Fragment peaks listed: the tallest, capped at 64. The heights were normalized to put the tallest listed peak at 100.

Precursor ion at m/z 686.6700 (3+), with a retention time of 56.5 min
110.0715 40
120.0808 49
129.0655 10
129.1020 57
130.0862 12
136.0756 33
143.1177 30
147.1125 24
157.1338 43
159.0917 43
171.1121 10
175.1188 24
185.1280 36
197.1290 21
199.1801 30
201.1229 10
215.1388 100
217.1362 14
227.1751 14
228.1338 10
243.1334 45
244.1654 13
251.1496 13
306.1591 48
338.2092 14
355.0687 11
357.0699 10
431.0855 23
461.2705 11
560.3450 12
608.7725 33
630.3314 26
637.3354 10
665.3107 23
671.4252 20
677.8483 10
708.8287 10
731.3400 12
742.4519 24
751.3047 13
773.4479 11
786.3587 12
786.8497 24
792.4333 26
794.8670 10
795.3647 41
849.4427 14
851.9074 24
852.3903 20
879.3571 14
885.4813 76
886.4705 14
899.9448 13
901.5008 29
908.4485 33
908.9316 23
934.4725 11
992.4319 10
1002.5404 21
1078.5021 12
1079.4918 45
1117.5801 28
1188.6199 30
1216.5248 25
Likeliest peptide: EILLEMIHSIQN(deam)SQDMR
Confidence: moderate
Could also be: EILLEMIHSIQNSQ(deam)DMR (very low)
Localization is not certain.
From protein: BAG family molecular chaperone regulator 2 (BAG2, O95816); Position in protein: 54-70; Species: Homo sapiens
Explained peaks, assuming the first:
215.1388	a2+
306.1591	y2+
243.1334	b2+
1079.4918	y9+
795.3647	y13++
110.0715	immonium H
908.4485	y15++
608.7725	y10++
1216.5248	y10+
786.8497	y13-NH3++
851.9074	y14++
175.1188	y1+
665.3107	y11++
338.2092	b3-H2O+
879.3571	y7+
751.3047	y6+
786.3587	y13-H2O++
992.4319	y8+

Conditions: Biological source: Homo sapiens. enzyme=trypsin. The fragmentation method was HCD.